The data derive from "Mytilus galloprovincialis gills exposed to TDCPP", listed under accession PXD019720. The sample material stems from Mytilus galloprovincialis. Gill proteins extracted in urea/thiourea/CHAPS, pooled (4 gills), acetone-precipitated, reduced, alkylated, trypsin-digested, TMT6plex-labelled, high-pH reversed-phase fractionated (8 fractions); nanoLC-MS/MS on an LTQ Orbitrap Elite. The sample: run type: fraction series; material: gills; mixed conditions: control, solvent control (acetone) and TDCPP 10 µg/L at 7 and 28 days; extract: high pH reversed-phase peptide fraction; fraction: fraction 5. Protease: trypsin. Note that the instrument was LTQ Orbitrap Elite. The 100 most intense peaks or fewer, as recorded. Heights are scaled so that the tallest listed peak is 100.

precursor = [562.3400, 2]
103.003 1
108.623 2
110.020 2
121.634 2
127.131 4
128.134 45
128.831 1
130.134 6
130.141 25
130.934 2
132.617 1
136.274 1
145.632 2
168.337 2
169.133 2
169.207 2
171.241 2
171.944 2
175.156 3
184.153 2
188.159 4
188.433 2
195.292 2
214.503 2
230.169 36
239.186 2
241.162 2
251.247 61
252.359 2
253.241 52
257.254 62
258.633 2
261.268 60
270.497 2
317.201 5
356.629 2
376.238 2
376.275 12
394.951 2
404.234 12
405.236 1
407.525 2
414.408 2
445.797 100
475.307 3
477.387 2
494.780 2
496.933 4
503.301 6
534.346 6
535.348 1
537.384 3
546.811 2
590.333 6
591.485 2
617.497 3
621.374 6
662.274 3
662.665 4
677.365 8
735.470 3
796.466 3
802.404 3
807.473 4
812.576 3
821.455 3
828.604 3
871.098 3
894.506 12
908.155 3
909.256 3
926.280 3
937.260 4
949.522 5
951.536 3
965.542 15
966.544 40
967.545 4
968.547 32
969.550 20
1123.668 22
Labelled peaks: reporter 127.131, reporter 128.134, reporter 130.134, reporter 130.141, cleaved tag 230.169, b1 317.201, a2 376.238, y1 376.275, b2 404.234, b2 13C 405.236, a3 475.307, b3 503.301, y3 534.346, y3 13C 535.348, b4 590.333, y4 621.374, b5 677.365, y6 807.473, prec 1123.668
Interpretation: (tmt)-SSVSSAK(tmt)
Reliability: 90%
Competing matches: nothing close
Precursor mass error: +0.4 ppm
Source protein: La-related protein 4 (MGAL_10B001588, A0A8B6GJL5)
Position in protein: 850-856
Order not shown by the fragments: none